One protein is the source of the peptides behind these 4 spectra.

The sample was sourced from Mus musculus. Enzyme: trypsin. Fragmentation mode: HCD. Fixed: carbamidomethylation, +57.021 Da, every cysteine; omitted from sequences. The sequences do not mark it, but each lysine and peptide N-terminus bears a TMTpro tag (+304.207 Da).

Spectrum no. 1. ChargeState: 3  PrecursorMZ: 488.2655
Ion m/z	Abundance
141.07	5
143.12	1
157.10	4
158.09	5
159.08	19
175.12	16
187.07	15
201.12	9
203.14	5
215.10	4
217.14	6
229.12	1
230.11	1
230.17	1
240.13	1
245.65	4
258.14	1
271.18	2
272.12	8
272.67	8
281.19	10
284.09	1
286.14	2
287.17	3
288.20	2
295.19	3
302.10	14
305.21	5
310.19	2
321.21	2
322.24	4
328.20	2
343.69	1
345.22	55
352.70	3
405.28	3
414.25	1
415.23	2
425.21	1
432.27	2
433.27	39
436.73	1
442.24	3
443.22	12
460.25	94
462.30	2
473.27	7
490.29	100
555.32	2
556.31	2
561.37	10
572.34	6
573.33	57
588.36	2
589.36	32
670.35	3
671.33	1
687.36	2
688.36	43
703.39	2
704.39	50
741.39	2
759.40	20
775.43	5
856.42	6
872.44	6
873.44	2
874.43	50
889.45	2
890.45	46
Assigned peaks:
mz,ion
157.10,internal-GV
158.09,y1-NH3
159.08,internal-DA-CO
175.12,y1
187.07,internal-DA
201.12,internal-DI-CO
215.10,internal-VD
229.12,internal-DI
271.18,y2-NH3
272.12,internal-GVD
286.14,internal-VDA
287.17,y5++
288.20,y2
302.10,internal-DAD
305.21,cleaved tag
328.20,y3-NH3
345.22,y3
405.28,a1
433.27,b1
442.24,y4-H2O
443.22,y4-NH3
460.25,y4
462.30,a2
473.27,b2-NH3
490.29,b2
556.31,y5-NH3
561.37,a3
572.34,b3-NH3
573.33,y5
589.36,b3
670.35,y6-H2O
671.33,y6-NH3
687.36,b4-NH3
688.36,y6
704.39,b4
741.39,y7-H2O
759.40,y7
775.43,b5
856.42,y8-H2O
872.44,b6-H2O
874.43,y8
890.45,b6
ID: QGVDADIN[+0.9840]GLR
Probability: 0.99
Other candidates: none

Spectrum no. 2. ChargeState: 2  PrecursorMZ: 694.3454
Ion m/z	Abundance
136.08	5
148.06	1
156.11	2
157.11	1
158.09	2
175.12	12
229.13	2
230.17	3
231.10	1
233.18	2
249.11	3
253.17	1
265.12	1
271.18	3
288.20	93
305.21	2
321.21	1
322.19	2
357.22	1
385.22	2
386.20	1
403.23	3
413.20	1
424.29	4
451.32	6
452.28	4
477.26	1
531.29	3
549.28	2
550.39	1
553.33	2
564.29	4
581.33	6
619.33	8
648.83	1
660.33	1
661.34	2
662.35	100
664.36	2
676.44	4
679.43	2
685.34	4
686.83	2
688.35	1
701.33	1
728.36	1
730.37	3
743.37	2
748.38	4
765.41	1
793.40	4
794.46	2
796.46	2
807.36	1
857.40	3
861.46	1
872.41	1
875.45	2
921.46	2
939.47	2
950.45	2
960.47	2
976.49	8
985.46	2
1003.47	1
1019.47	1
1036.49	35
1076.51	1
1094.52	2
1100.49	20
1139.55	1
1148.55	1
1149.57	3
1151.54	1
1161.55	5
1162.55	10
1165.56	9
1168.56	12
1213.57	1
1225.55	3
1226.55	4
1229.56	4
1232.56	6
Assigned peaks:
mz,ion
157.11,y1-H2O
158.09,y1-NH3
175.12,y1
271.18,y2-NH3
288.20,y2
305.21,cleaved tag
385.22,y3-H2O
386.20,y3-NH3
403.23,y3
424.29,a1
452.28,b1
531.29,y4
553.33,a2
581.33,b2
660.33,y5
662.35,precursor-CH4SO++
664.36,b3-CH4SO
685.34,precursor-H2O++
728.36,b3
743.37,y6-CH4SO
793.40,b4-CH4SO
807.36,y6
857.40,b4
872.41,y7-CH4SO
921.46,b5-CH4SO
985.46,b5
1036.49,b6-CH4SO
1100.49,b6
1149.57,b7-CH4SO
1213.57,b7
ID: FEM[+15.9949]EQN[+0.9840]LR
Probability: 0.99
Other candidates: none

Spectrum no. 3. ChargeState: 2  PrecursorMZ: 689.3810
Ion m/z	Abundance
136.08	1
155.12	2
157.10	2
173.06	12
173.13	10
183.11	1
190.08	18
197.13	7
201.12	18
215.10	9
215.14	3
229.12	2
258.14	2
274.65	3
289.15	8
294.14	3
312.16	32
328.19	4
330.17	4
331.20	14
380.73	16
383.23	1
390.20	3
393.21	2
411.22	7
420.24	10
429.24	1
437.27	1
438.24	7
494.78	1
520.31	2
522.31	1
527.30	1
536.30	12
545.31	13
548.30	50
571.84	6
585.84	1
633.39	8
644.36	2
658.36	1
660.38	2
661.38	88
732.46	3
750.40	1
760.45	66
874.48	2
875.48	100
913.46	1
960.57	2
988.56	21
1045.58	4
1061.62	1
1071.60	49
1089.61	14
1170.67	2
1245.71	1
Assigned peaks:
mz,ion
157.10,internal-VG
173.06,y2-NH3
173.13,internal-TV-CO
183.11,internal-TV-H2O
190.08,y2
197.13,internal-LT-H2O
201.12,internal-TV
215.10,internal-VD
215.14,internal-LT
229.12,internal-DL
258.14,internal-TVG
289.15,y3
312.16,internal-DLT-H2O
328.19,internal-IVD
330.17,internal-DLT
390.20,y4
420.24,b1
429.24,internal-VDLT
520.31,a2
548.30,b2
633.39,a3
644.36,b3-NH3
661.38,b3
732.46,a4
760.45,b4
875.48,b5
960.57,a6
988.56,b6
1061.62,a7
1071.60,b7-H2O
1089.61,b7
1170.67,b8-H2O
1245.71,b9
ID: DQIVDLTVGN
Probability: 0.99
Other candidates: none

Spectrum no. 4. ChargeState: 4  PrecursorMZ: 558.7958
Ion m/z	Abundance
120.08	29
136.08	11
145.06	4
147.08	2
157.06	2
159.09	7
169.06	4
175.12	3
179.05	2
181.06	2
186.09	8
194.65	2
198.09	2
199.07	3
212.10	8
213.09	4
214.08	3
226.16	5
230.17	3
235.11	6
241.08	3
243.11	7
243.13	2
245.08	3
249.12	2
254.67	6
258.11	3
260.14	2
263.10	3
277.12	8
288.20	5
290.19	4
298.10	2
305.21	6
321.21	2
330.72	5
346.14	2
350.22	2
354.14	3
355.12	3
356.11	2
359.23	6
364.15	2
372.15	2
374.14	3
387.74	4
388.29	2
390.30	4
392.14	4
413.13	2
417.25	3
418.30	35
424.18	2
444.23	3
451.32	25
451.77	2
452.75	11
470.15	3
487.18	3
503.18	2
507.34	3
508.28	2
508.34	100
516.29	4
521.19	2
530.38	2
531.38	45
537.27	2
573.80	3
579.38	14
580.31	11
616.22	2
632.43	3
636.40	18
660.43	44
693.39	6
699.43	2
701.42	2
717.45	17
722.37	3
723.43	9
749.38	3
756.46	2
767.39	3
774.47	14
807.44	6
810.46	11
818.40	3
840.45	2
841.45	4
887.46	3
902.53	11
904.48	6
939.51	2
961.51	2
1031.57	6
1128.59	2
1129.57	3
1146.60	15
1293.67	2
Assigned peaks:
mz,ion
120.08,immonium F
145.06,internal-SG
186.09,internal-GQ
226.16,y1++
235.11,internal-DF-CO
243.11,internal-GGQ
243.13,internal-LE
245.08,internal-ED
249.12,internal-FE-CO
254.67,y2++
258.11,internal-QE
263.10,internal-DF
277.12,internal-FE
290.19,y3++
305.21,cleaved tag
346.14,internal-FES-H2O
364.15,internal-FES
372.15,internal-EGGQ
374.14,internal-EDF-H2O
390.30,a1
392.14,internal-EDF
418.30,b1
451.32,y1
508.34,y2
521.19,internal-EDFE
531.38,b2
579.38,y3
632.43,a3
636.40,y4
660.43,b3
699.43,b4-H2O
717.45,b4
723.43,y5
756.46,b5-H2O
774.47,b5
810.46,y6
902.53,b6
939.51,y7
1031.57,b7
1128.59,b8-H2O
1129.57,b8-NH3
1146.60,b8
1293.67,b9
ID: LLEGGQEDFESSGAGK
Probability: 0.99
Other candidates: none

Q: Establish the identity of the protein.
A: Keratin, type I cytoskeletal 9 (KRT9, P35527, Homo sapiens).

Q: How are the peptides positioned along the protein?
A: DQIVDLTVGN (213-222), FEMEQNLR (243-250), QGVDADINGLR (251-261), LLEGGQEDFESSGAGK (457-472).

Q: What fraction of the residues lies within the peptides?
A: 7%, that is 45 of 623 residues.